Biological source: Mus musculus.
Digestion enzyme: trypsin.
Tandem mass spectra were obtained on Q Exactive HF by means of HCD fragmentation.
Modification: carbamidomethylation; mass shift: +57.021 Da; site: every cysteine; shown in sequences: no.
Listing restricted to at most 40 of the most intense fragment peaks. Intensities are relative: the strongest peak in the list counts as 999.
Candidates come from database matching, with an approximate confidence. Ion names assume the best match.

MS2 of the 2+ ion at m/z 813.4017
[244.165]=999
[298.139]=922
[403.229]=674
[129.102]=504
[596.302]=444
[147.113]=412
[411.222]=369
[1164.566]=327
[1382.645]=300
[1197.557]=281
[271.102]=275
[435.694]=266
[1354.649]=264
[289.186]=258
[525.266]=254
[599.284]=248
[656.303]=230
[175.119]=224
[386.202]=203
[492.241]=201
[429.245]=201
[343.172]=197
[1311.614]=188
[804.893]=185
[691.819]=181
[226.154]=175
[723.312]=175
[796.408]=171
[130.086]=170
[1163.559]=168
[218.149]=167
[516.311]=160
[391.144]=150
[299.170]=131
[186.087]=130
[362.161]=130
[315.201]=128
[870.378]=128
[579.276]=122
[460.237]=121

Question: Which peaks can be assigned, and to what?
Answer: 147.113 y1 +K | 244.165 y2 +P | 315.201 y3 +A | 429.245 y4 +N | 343.172 b3 +RAD | 723.312 b6 +ENH | 870.378 b7 +F | 435.694 b7++ | 492.241 b8++ +L | 1197.557 b10 +VD | 599.284 b10++ | 1311.614 b11 +N | 656.303 b11++ | 1382.645 b12 +A | 691.819 b12++ | 129.102 y1-H2O | 130.086 y1-NH3 | 226.154 y2-H2O | 1354.649 a12 | 804.893 precursor-NH3++ | 186.087 internal NA

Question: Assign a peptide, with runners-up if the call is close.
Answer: RADENHFLVDNAPK
Confidence: secure
Not ruled out: nothing close

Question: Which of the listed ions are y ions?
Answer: y1, y2, y3 and y4.

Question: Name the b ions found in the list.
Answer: b3, b6, b7, b8, b10, b11 and b12.

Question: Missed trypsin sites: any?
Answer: Cleavage did not occur after R1; the total is 1.